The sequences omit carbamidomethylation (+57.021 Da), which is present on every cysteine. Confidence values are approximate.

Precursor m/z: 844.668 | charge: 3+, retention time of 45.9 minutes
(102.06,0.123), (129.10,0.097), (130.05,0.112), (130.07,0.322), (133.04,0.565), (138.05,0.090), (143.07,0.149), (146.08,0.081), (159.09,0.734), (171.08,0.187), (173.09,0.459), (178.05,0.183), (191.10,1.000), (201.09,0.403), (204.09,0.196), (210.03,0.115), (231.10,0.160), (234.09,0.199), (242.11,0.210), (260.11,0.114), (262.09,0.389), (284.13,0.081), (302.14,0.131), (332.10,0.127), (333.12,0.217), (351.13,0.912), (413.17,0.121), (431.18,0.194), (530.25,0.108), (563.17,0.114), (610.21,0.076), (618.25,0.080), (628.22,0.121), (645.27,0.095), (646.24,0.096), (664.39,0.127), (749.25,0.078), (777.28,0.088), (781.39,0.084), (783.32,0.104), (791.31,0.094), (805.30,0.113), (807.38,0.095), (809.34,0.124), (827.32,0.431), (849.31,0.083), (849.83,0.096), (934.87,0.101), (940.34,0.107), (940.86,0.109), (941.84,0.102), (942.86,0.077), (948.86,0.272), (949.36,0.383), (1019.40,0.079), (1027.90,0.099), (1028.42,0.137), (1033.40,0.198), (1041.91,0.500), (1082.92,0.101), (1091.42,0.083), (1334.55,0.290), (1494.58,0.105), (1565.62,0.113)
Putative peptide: AETEVDCNRCVCACGNWVCTA
ID confidence: confident, 99%
Chemical formula: C98H154N32O37S5; Explained intensity: 67%; Bond coverage: 14 of 20; Source protein: Follistatin-related protein 1 (FSTL1, Q12841); Protein positions: 244-264; Species: Homo sapiens; Precursor neutral mass: 2530.982 Da; Residues the ladder does not order: A1-E2, N8-C10, C14-N16, T20-A21
Fragment matches:
(102.06,0.123) imm E, (129.10,0.097) unassigned, (130.05,0.112) unassigned, (130.07,0.322) unassigned, (133.04,0.565) imm C(cam), (138.05,0.090) unassigned, (143.07,0.149) unassigned, (146.08,0.081) unassigned, (159.09,0.734) imm W, (171.08,0.187) unassigned, (173.09,0.459) a2, (178.05,0.183) unassigned, (191.10,1.000) y2, (201.09,0.403) b2, (204.09,0.196) unassigned, (210.03,0.115) unassigned, (231.10,0.160) internal ET, (234.09,0.199) internal CT-28, (242.11,0.210) unassigned, (260.11,0.114) internal CV, (262.09,0.389) internal CT, (284.13,0.081) b3-18, (302.14,0.131) b3, (332.10,0.127) internal CGN, (333.12,0.217) y3-18, (351.13,0.912) y3, (413.17,0.121) b4-18, (431.18,0.194) b4, (530.25,0.108) b5, (563.17,0.114) unassigned, (610.21,0.076) unassigned, (618.25,0.080) b10^2+, (628.22,0.121) unassigned, (645.27,0.095) b6, (646.24,0.096) unassigned, (664.39,0.127) unassigned, (749.25,0.078) unassigned, (777.28,0.088) unassigned, (781.39,0.084) unassigned, (783.32,0.104) b13^2+, (791.31,0.094) unassigned, (805.30,0.113) b7, (807.38,0.095) unassigned, (809.34,0.124) unassigned, (827.32,0.431) unassigned, (849.31,0.083) unassigned, (849.83,0.096) unassigned, (934.87,0.101) unassigned, (940.34,0.107) b16-17^2+, (940.86,0.109) unassigned, (941.84,0.102) unassigned, (942.86,0.077) unassigned, (948.86,0.272) b16^2+, (949.36,0.383) y8-18, (1019.40,0.079) unassigned, (1027.90,0.099) unassigned, (1028.42,0.137) unassigned, (1033.40,0.198) b17-17^2+, (1041.91,0.500) b17^2+, (1082.92,0.101) b18-17^2+, (1091.42,0.083) b18^2+, (1334.55,0.290) b11, (1494.58,0.105) b12, (1565.62,0.113) b13

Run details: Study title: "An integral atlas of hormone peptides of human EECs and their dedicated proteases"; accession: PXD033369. Derived from Homo sapiens. Conditions of this sample: genotype: wild type. No enzymatic digestion preceded the measurement of these peptides. Acquisition instrument: Orbitrap Exploris 480.